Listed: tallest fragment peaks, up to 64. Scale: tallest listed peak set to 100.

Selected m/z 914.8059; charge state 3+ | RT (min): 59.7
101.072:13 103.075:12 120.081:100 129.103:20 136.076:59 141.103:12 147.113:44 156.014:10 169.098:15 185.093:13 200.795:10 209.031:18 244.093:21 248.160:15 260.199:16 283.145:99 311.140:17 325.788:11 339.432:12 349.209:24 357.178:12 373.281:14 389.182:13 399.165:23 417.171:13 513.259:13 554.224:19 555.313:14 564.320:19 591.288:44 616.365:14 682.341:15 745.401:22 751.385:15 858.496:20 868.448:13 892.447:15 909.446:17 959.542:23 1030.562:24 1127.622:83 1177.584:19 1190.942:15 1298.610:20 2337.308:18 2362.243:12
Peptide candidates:
* FYQDLKDRDVTFSPATIENELIK (very high)
Modified residues: none
Calculated mass: 2741.3912 Da
Share of listed intensity explained: 72%
Bond coverage: 12 of 22
Protein match: Mesencephalic astrocyte-derived neurotrophic factor (MANF, P55145)
Protein positions: 40-62
Protein's organism: Homo sapiens
Order not shown by the fragments: F1-Y2, Q3-D4, L5-D9, V10-S13, N19-E20
Ion assignments: imm F 120.08, a_2 283.15, y_10 1127.62, imm Y 136.08, b_9 2+ 591.29, y_1 147.11, y_9 1030.56, y_8 959.54, y_6 745.40, internal QD 244.09, y_1-H2O 129.10, y_7 858.50, b_4 554.22, y_10 2+ 564.32, b_2 311.14, y_2 260.20, internal PA 169.10, b_15 2+ 892.45, b_11-H2O 2+ 682.34, y_5 616.37, y_10-H2O 2+ 555.31, y_3 373.28, internal SP 185.09, imm Q 101.07, internal QDL 357.18, internal PA-CO 141.10

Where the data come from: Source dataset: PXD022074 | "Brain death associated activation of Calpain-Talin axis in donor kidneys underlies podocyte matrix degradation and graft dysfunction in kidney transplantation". The sample originates from Homo sapiens. The sample: run type: fraction series; material: kidney cortex biopsy, pooled; fraction: gel slice 21. The digestion used trypsin. The mass spectrometer was Q Exactive HF.